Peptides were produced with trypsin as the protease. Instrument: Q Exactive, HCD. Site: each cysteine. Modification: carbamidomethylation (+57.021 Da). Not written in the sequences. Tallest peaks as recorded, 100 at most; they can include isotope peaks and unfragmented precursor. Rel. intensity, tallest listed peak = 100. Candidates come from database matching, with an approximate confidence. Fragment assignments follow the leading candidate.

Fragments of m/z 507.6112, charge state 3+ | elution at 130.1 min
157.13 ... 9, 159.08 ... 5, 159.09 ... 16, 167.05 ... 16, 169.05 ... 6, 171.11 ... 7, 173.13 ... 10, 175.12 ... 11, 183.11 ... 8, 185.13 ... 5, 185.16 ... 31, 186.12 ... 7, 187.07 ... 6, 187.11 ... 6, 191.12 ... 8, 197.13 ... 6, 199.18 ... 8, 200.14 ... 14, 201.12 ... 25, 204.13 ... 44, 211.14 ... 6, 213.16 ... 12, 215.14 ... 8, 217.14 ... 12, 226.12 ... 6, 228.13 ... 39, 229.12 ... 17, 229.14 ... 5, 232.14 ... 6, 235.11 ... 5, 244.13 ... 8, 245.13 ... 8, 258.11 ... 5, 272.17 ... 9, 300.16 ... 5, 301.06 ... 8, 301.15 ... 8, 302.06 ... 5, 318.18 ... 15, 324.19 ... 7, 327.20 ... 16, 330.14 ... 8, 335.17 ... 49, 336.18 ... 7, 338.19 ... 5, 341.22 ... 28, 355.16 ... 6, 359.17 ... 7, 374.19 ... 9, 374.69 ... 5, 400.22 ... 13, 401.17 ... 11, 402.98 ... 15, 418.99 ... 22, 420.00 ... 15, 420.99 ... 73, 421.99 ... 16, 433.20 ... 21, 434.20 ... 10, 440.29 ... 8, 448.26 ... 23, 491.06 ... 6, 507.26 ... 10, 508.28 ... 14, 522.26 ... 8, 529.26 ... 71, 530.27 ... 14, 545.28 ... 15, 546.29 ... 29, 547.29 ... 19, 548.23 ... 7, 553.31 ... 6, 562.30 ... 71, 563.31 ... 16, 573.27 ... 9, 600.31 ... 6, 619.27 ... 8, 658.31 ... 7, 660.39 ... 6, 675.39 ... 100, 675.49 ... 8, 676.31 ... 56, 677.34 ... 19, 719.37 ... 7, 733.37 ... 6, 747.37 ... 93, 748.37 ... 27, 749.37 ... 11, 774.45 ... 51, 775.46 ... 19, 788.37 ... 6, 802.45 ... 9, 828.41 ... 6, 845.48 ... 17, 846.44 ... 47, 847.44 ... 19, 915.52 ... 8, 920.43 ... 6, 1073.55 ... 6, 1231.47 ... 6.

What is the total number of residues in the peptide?
A total of 14 residues.

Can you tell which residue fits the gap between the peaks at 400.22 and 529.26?
The distance between the peaks is 129.04, which fits the residue mass of glutamate (E), 129.04.

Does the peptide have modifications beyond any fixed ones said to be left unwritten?
Modified: yes (deamidation on N2).

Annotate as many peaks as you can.
y6 at 675.39, b7 at 747.37, y5 at 562.30, b5 at 529.26, y7 at 774.45, y3 at 335.17, b8 at 846.44, y2 at 204.13, internal IN at 228.13, internal VI-28 at 185.16, internal INL at 341.22, b7 iso1 at 748.37, internal VE-28 at 201.12, y4 at 448.26, internal GVEF at 433.20, b8 iso1 at 847.44, y7 iso1 at 775.46, internal VE at 229.12, y8 at 845.48, y5 iso1 at 563.31, internal VIN at 327.20, y5-17 at 545.28, internal IN-28 at 200.14, b5 iso1 at 530.27, b4 at 400.22, internal VI at 213.16, internal LM-28 at 217.14, internal N(deam)GVE at 401.17, b7 iso2 at 749.37, internal GVEF iso1 at 434.20, b7^2+ at 374.19, b2 at 244.13, b3 at 301.15, internal LM at 245.13, internal VINL at 440.29, y2-18 at 186.12, b6-18 at 658.31, internal NLM at 359.17, y3 iso1 at 336.18, internal AV at 171.11, a7 at 719.37, y2-17 at 187.11, b8-18 at 828.41, b10 at 1073.55, b2-18 at 226.12, internal IN iso1 at 229.14, b7^2+ iso1 at 374.69, y6^2+ at 338.19

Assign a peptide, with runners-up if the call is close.
KN(deam)GVEFAVINLMGK (confident)

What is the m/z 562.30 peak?
m/z 562.30 is identified as y5, representing the last 5 residues (NLMGK), charge 1+.

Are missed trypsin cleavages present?
Missed after K1; count 1.

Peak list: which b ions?
b2, b3, b4, b5, b7, b8 and b10.

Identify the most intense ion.
m/z 675.39 is assigned as y6, that is, the last 6 residues (INLMGK), charge 1+.